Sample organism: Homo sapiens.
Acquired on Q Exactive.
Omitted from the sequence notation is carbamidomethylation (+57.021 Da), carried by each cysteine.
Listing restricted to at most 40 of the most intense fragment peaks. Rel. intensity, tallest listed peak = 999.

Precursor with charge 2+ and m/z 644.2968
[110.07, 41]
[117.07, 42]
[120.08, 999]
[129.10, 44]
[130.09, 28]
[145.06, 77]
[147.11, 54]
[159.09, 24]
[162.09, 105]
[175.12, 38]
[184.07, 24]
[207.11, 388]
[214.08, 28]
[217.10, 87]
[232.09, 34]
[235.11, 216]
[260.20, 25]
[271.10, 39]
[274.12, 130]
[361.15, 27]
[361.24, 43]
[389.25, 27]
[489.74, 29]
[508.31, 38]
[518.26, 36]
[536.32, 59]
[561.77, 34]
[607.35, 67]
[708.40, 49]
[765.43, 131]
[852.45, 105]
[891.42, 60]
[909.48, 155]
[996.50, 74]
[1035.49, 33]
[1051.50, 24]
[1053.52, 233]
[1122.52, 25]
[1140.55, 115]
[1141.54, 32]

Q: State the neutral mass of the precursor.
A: 1286.579 Da, obtained as 2 × (m/z − 1.00728).

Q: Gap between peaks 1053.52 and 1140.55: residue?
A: The gap amounts to 87.03; the matching residue is serine (S) at residue mass 87.03.

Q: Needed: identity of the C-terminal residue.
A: Lysine (K)

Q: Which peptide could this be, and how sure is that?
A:
* M[+15.9949]SGSSGTPYLGSK | secure, 98%

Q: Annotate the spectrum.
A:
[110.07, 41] ?
[117.07, 42] ?
[120.08, 999] ?
[129.10, 44] y1-H2O
[130.09, 28] y1-NH3
[145.06, 77] ?
[147.11, 54] y1
[159.09, 24] ?
[162.09, 105] ?
[175.12, 38] ?
[184.07, 24] ?
[207.11, 388] ?
[214.08, 28] int(SGS-H2O)
[217.10, 87] ?
[232.09, 34] int(SGS)
[235.11, 216] ?
[260.20, 25] ?
[271.10, 39] ?
[274.12, 130] ?
[361.15, 27] ?
[361.24, 43] ?
[389.25, 27] ?
[489.74, 29] y10-H2O^2
[508.31, 38] ?
[518.26, 36] y11-H2O^2
[536.32, 59] ?
[561.77, 34] y12-H2O^2
[607.35, 67] ?
[708.40, 49] ?
[765.43, 131] y7
[852.45, 105] ?
[891.42, 60] ?
[909.48, 155] y9
[996.50, 74] y10
[1035.49, 33] ?
[1051.50, 24] ?
[1053.52, 233] y11
[1122.52, 25] ?
[1140.55, 115] y12
[1141.54, 32] y12 iso1

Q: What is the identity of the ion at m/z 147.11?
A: Ion: y1. m/z: 147.11. Corresponds to the last residue (K), charge 1+.

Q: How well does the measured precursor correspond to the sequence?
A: The calculated m/z comes out at 644.2979, for an error of -1.7 ppm.